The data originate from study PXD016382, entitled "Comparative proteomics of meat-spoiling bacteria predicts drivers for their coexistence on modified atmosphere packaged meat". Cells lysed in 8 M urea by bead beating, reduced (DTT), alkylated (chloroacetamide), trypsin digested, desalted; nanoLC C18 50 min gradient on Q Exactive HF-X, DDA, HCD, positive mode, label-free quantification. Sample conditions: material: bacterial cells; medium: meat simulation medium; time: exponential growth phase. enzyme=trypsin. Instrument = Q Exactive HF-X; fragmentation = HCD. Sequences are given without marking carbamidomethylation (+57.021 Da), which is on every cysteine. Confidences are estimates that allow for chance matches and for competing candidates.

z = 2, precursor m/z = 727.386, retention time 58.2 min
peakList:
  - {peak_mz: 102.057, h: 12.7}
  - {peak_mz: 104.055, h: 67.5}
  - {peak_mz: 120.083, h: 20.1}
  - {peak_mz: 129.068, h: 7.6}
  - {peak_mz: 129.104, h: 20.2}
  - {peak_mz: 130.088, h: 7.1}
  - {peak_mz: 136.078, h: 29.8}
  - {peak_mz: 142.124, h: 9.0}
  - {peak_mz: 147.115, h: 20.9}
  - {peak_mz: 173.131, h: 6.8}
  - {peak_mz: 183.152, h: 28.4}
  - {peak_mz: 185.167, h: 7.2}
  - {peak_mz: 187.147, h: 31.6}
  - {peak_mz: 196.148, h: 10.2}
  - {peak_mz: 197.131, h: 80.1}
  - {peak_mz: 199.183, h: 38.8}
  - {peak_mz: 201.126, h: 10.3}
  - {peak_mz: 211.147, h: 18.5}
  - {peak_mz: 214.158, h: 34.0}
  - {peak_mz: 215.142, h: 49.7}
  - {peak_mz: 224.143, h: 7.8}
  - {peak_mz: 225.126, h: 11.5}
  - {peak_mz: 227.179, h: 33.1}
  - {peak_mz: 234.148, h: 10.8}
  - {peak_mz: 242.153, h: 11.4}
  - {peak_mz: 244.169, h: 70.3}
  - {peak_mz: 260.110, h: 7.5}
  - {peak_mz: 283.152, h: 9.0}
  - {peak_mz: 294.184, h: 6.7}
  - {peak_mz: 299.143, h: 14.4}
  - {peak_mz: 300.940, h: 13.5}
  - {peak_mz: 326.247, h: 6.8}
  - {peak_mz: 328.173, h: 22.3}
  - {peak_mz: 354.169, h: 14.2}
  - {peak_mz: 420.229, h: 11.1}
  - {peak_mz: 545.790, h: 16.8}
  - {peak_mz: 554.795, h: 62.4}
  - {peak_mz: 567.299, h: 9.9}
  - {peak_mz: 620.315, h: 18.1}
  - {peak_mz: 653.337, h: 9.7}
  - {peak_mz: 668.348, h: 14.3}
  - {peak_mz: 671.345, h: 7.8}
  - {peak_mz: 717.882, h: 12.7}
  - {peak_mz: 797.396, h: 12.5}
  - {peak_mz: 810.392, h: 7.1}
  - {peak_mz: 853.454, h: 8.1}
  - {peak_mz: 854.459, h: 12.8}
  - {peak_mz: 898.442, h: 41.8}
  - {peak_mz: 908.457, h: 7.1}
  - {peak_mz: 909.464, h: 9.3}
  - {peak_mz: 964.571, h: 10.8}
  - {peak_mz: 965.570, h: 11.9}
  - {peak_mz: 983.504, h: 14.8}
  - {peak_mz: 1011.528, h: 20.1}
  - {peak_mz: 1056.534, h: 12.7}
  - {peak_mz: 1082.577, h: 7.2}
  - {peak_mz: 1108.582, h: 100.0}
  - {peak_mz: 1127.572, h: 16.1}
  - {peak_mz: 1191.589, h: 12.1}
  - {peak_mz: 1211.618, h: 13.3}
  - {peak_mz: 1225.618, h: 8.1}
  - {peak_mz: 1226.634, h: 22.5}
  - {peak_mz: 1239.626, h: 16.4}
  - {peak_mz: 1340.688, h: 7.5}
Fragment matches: 1108.582 y9, 197.131 b2-H2O, 104.055 imm(M), 554.795 y9^2, 215.142 b2, 898.442 y7, 187.147 a2, 183.152 internal PL-CO, 328.173 b3-H2O, 147.115 y1, 129.104 y1-H2O, 120.083 imm(F), 1011.528 y8, 211.147 internal PL, 620.315 y10^2, 545.790 y9-H2O^2, 1239.626 y10, 668.348 y5, 102.057 imm(E), 797.396 y6, 420.229 y3, 234.148 y2, 567.299 y4, 130.088 y1-NH3
Proposed sequence: ITMPLTETFWSK
How sure: 99%
Not ruled out: none in contention
Mods: none | Formula: C68H104N14O19S | Theoretical neutral mass: 1452.7323 Da | Bonds covered: 10 of 11 | Stretches of unproven order: I1-T2